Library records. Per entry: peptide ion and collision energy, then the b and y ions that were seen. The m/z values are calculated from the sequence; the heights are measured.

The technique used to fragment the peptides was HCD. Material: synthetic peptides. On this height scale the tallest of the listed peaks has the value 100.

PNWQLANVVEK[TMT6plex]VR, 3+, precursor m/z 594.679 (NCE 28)
[175.119,6.0](y_1) [212.103,71.0](b_2) [316.226,3.0](y_3^2) [380.748,4.0](y_4^2) [398.182,19.0](b_3) [430.282,4.0](y_5^2)
[479.816,6.0](y_6^2) [526.241,9.0](b_4) [536.837,20.0](y_7^2) [572.356,76.0](y_8^2) [628.898,98.0](y_9^2) [631.445,2.0](y_3)
[639.325,4.0](b_5) [692.927,68.0](y_10^2) [710.362,1.0](b_6) [760.488,1.0](y_4) [785.967,100.0](y_11^2) [842.988,43.0](y_12^2)
[859.556,2.0](y_5) [1143.705,1.0](y_8) [1256.789,1.0](y_9)

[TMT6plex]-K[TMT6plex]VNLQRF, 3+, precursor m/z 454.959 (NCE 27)
[166.086,36.7](y_1) [294.218,34.2](b_1^2) [322.187,7.6](y_2) [343.752,24.0](b_2^2) [400.773,65.8](b_3^2) [450.246,5.1](y_3)
[457.315,81.0](b_4^2) [521.345,100.0](b_5^2) [563.330,8.9](y_4) [677.373,15.2](y_5) [776.441,16.5](y_6)

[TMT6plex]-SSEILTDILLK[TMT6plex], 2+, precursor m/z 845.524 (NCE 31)
[317.202,26.0](b_1) [376.276,97.0](y_1) [404.234,15.0](b_2) [489.360,55.0](y_2) [533.277,58.0](b_3) [602.444,39.0](y_3)
[646.361,49.0](b_4) [715.528,79.0](y_4) [759.445,50.0](b_5) [830.555,31.0](y_5) [860.493,22.0](b_6) [931.603,55.0](y_6)
[975.520,100.0](b_7) [1044.687,56.0](y_7) [1088.604,50.0](b_8) [1157.771,24.0](y_8) [1201.688,55.0](b_9) [1286.813,11.0](y_9)
[1314.772,41.0](b_10) [1373.845,16.0](y_10)